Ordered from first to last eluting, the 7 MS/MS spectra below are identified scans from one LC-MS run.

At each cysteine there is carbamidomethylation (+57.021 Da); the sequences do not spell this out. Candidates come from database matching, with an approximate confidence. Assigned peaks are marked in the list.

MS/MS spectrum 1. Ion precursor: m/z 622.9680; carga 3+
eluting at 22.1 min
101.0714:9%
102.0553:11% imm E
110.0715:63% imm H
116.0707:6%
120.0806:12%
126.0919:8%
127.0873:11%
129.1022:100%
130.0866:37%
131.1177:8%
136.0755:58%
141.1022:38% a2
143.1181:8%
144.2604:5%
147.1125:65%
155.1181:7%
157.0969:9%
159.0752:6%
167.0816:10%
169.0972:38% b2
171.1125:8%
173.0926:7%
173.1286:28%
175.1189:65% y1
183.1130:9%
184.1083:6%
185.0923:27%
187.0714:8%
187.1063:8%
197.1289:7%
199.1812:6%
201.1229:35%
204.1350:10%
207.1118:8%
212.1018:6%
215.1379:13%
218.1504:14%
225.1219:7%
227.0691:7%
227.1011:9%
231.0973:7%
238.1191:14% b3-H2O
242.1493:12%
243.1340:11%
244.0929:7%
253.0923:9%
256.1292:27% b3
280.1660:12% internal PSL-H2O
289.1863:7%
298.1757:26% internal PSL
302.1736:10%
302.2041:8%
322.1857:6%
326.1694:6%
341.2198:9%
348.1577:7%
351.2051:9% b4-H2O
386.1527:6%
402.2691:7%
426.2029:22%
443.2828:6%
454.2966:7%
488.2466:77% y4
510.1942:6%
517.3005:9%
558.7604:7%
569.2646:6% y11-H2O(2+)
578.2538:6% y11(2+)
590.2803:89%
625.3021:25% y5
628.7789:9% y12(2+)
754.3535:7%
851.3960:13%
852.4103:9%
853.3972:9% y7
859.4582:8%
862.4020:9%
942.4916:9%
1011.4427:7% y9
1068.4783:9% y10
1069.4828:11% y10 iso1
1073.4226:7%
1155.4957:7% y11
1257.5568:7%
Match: APSLLETSGSANNHPTDR
Est. probability: 99%

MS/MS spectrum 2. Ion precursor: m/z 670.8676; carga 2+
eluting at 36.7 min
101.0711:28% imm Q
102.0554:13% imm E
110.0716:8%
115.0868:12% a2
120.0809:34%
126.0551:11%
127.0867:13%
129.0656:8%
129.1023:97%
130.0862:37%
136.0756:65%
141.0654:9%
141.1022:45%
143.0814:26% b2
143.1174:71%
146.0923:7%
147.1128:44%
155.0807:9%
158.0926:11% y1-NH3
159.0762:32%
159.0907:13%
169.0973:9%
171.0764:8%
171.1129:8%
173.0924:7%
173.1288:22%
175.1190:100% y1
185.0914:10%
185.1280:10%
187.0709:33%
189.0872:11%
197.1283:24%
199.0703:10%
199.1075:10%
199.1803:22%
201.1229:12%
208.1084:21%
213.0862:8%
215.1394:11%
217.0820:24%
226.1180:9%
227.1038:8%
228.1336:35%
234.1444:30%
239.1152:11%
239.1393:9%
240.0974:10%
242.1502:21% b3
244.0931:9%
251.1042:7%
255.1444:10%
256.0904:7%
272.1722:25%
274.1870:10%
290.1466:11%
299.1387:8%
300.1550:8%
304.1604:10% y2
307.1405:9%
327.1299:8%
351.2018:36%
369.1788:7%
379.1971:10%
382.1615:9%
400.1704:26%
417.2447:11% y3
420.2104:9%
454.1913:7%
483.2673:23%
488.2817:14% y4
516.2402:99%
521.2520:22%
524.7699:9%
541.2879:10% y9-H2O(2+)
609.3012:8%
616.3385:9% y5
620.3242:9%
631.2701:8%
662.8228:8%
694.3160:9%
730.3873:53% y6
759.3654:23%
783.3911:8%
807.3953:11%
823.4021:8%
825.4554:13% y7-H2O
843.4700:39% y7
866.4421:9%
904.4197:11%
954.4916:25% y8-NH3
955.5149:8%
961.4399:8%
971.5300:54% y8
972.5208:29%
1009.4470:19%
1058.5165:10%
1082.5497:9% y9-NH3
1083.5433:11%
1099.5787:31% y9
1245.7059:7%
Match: AAVQQINQALER
Est. probability: 99%

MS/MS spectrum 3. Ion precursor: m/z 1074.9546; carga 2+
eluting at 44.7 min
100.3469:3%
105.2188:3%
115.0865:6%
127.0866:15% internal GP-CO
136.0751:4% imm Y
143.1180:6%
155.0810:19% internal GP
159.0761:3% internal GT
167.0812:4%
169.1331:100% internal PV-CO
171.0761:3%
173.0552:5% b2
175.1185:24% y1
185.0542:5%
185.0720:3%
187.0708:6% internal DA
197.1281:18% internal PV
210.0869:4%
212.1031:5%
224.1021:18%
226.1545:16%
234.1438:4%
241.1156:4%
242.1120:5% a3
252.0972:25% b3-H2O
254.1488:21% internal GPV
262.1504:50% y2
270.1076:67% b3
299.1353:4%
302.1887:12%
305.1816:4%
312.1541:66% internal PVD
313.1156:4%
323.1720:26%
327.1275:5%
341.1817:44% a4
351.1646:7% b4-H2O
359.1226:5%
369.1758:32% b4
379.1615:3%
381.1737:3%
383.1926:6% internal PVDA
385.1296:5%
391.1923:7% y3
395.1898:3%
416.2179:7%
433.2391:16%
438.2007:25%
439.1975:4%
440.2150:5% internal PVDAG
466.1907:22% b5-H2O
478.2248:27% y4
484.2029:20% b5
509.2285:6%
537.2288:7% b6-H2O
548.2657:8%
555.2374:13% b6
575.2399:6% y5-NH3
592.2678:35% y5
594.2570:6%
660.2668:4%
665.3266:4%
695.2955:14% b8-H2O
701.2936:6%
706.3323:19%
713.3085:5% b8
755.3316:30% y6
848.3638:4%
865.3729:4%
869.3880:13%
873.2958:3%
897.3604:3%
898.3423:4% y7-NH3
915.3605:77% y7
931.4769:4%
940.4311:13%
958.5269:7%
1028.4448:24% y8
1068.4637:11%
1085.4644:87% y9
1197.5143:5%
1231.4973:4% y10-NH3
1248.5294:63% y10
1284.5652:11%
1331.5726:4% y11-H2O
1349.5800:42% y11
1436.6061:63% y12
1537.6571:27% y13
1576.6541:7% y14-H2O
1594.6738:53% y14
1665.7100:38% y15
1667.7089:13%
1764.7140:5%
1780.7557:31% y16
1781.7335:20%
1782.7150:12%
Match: DGPVDAGTSTYGICYNSESR
Est. probability: 90%

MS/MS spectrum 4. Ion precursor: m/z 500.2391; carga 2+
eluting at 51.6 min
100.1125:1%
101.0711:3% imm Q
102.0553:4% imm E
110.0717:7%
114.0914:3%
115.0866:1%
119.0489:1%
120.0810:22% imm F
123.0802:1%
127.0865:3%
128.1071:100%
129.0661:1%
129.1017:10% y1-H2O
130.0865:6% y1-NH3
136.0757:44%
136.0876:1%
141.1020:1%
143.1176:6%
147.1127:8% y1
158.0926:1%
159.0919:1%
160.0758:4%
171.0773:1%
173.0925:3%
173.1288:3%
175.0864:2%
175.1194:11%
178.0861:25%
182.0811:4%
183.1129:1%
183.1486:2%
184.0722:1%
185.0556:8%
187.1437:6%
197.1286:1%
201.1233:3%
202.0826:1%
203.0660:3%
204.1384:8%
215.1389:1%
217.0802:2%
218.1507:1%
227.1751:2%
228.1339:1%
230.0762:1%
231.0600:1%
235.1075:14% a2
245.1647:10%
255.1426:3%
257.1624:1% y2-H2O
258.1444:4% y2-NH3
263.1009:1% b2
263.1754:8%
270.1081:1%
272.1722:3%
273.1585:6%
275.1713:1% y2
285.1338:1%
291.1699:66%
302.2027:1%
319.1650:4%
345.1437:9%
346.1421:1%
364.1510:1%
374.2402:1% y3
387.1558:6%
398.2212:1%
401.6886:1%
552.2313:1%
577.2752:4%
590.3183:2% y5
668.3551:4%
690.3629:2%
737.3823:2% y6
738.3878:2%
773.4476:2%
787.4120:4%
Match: DFFSEVQK
Est. probability: 90%

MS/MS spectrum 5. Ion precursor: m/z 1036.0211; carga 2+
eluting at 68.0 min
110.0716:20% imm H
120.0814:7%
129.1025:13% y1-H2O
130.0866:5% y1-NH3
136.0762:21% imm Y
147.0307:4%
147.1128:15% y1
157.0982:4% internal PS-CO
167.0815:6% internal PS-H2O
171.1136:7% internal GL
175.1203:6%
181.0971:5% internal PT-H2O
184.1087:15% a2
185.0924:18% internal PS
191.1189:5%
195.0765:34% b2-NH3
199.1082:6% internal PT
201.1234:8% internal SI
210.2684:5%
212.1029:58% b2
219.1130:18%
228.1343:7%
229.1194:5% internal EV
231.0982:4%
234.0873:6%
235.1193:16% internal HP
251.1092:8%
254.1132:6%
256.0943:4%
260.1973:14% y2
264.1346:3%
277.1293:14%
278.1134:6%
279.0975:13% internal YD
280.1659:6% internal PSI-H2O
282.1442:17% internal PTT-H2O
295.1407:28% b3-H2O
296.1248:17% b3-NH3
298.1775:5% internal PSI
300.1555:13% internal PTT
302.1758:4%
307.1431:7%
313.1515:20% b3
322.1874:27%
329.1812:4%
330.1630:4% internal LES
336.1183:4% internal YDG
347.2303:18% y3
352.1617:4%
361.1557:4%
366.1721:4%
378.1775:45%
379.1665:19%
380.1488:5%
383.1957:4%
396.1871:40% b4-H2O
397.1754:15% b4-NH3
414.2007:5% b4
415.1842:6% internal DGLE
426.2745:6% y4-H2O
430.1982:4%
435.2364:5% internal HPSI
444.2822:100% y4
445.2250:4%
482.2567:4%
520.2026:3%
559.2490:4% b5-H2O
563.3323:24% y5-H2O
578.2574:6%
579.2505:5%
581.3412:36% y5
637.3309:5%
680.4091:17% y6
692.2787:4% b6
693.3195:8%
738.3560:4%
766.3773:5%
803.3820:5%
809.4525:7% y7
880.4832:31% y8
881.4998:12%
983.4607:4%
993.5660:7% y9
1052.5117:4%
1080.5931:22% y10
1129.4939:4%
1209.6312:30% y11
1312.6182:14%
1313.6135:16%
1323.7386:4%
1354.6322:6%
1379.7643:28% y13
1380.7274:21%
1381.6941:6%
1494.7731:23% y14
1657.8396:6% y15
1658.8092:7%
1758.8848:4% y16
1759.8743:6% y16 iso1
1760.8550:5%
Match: NPTTYDGLESIAEVHPSIK
Est. probability: 99%

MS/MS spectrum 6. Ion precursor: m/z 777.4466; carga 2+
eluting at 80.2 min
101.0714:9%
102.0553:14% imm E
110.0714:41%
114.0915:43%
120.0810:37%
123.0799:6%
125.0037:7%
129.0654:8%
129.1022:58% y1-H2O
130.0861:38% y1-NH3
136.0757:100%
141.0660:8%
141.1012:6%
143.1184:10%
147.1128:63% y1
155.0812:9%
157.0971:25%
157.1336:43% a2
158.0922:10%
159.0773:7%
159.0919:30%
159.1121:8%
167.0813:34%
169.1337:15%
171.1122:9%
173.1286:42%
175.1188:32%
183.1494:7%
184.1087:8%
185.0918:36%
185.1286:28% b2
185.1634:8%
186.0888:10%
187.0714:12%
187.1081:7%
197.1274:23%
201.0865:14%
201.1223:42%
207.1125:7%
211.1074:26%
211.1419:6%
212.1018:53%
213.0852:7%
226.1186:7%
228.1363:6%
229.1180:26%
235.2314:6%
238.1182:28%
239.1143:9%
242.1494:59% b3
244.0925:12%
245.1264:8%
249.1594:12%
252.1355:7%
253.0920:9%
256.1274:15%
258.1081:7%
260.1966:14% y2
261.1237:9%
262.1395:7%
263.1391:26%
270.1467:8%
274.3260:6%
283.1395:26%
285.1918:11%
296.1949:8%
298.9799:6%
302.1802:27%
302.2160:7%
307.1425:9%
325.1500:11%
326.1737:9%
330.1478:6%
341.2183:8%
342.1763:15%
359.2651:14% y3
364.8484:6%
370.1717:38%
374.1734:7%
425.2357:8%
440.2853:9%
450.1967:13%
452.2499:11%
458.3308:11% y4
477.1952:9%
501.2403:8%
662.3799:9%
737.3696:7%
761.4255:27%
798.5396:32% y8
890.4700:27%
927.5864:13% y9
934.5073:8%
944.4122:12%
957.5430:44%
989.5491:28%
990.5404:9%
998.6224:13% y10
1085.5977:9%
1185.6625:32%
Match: ALGAENAEGGLLVVIK
Est. probability: 99%

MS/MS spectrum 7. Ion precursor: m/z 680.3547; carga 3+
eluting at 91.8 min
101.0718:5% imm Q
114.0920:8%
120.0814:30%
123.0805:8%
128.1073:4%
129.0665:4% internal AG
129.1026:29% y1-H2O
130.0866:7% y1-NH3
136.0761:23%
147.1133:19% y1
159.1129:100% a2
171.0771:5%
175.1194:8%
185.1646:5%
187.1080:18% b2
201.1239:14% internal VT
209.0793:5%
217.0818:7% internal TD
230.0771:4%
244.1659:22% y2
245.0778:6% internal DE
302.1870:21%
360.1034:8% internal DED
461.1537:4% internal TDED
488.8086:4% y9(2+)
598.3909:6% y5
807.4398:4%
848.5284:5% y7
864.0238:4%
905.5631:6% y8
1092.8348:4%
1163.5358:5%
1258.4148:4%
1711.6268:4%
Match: SVTDEDLTAMAGHILLQPK
Est. probability: 90%

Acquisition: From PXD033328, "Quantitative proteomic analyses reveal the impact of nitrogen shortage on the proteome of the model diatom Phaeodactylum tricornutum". The sample is from Phaeodactylum tricornutum. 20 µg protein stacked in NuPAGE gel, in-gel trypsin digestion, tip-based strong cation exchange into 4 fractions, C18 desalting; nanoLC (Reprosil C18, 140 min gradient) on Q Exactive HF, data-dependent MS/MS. Sample details: strain: Pt1 CCMP2561; material: cells; time: 7 days. Cleaved with trypsin. Instrument = Q Exactive HF; fragmentation = HCD.